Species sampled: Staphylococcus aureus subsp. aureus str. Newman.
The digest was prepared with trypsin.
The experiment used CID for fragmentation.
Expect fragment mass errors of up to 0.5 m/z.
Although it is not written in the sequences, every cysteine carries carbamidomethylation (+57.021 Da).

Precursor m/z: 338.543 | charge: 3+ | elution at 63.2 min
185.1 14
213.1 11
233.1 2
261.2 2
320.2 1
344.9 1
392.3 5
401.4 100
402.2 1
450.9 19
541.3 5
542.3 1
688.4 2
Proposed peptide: IVLFSHLGK (very strong, 99%)
Elemental formula: C49H80N12O11 | Monoisotopic mass: 1012.6070 Da | Cleavages seen: 4 of 8 | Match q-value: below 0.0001 | Organism: Staphylococcus aureus | Observed mass: 1012.607 Da | Residues whose order the peaks leave open: S5-K9
Assigned peaks:
ion	m/z
y5	541.3
y6	688.4
y7++	401.4
y8++	450.9
b2	213.1
y7-H2O++	392.3
a2	185.1